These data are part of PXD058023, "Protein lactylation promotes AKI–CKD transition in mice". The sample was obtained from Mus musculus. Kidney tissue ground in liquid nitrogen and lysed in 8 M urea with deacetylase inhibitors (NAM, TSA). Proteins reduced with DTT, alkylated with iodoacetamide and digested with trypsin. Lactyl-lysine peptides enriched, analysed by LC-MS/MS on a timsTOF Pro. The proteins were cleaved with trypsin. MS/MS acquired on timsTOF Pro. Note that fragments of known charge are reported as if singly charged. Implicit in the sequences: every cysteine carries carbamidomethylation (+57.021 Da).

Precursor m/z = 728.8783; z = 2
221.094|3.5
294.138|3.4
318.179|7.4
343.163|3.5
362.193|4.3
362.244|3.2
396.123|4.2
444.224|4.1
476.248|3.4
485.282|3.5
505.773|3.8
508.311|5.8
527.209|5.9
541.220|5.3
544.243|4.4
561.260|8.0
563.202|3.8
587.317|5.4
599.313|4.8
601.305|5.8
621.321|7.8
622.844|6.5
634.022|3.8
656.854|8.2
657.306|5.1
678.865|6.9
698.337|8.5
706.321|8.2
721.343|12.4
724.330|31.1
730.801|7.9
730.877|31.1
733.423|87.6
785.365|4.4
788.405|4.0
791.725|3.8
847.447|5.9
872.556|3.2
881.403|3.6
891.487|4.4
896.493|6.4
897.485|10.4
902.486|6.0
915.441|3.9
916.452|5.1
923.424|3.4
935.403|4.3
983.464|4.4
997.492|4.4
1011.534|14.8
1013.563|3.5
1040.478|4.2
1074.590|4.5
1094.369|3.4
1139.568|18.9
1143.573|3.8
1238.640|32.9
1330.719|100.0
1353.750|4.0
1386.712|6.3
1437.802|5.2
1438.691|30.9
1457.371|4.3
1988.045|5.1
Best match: AFVENYPQFK(hib)K
Conf.: moderate, 80%
Other contenders: AFVENYPQFKK(hib) (very low, 10%)
Protein: Vacuolar protein sorting-associated protein 45 (Vps45, P97390)
Residues: 313-323
Species: Mus musculus
Fragment assignments, taking the likeliest candidate: 318.179 -> b3, 343.163 -> internal VEN, 505.773 -> y7²⁺, 508.311 -> y3, 544.243 -> b5-NH3, 561.260 -> b5, 587.317 -> internal PQFK(hib), 706.321 -> b6-H2O, 724.330 -> b6, 733.423 -> y5, 896.493 -> y6, 1139.568 -> y8, 1238.640 -> y9